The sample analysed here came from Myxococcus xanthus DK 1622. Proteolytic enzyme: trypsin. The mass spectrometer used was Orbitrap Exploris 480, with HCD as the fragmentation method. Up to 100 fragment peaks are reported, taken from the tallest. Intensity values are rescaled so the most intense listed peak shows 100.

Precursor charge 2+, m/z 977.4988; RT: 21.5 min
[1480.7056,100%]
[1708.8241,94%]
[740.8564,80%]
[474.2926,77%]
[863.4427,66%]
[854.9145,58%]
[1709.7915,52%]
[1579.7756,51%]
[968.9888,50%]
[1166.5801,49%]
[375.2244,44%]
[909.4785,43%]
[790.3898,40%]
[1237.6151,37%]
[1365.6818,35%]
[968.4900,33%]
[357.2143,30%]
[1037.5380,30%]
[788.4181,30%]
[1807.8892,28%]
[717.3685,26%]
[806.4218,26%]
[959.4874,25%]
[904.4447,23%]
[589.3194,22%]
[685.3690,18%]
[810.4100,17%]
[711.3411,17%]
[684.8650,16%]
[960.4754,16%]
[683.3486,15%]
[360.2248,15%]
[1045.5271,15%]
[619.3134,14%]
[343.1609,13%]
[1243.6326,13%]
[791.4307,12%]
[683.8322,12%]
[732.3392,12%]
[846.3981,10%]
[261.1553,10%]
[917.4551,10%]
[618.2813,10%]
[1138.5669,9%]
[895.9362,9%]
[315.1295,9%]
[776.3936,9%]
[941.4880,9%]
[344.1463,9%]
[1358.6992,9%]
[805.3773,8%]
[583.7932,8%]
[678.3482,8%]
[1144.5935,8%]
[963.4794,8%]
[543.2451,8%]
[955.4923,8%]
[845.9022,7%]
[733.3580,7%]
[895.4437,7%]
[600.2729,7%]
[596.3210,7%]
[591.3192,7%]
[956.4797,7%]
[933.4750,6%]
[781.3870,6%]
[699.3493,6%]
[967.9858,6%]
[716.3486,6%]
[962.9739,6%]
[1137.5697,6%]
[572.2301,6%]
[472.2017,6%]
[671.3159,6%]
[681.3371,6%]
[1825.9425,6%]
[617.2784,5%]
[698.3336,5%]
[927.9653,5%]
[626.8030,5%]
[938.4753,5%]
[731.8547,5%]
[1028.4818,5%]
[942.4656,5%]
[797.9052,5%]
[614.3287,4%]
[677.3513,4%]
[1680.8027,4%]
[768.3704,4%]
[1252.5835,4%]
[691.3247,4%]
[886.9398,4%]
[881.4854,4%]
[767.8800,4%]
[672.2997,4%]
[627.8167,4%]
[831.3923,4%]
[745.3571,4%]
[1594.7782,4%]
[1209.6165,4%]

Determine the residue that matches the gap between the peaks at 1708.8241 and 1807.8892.
A residue mass of 99.0684, that of valine (V), matches the observed gap of 99.0651.

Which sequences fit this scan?
VENPRDVVQEAQDVEVK (0.99)

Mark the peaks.
y3 at 375.2244, y4 at 474.2926, y5 at 589.3194, y6 at 717.3685, y7 at 788.4181, y8 at 917.4551, y9 at 1045.5271, y10 at 1144.5935, y12 at 1358.6992, y14 2+ at 806.4218, y15 2+ at 863.4427, y16 2+ at 927.9653, b3 at 343.1609, b5 at 596.3210, b6 at 711.3411, b7 at 810.4100, b8 at 909.4785, b9 at 1037.5380, b10 at 1166.5801, b10 2+ at 583.7932, b11 at 1237.6151, b11 2+ at 619.3134, b12 at 1365.6818, b12 2+ at 683.3486, b13 at 1480.7056, b13 2+ at 740.8564, b14 at 1579.7756, b14 2+ at 790.3898, b15 at 1708.8241, b15 2+ at 854.9145, b16 at 1807.8892, b16 2+ at 904.4447, y3-H2O at 357.2143, y9-NH3 at 1028.4818, y14-NH3 2+ at 797.9052, b13-H2O 2+ at 731.8547, b13-NH3 2+ at 732.3392, b14-H2O 2+ at 781.3870, b15-H2O 2+ at 845.9022, b15-NH3 2+ at 846.3981, b16-H2O 2+ at 895.4437, b16-NH3 2+ at 895.9362, a8 at 881.4854, a11 at 1209.6165, p-H2O 2+ at 968.4900, p-NH3 2+ at 968.9888, int AQD at 315.1295, int DVE at 344.1463, int QDVE at 472.2017

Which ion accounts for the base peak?
m/z 1480.7056 represents b13, namely the first 13 residues (VENPRDVVQEAQD), charge 1+.

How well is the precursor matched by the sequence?
The error is +1.4 ppm, given a calculated m/z of 977.4974.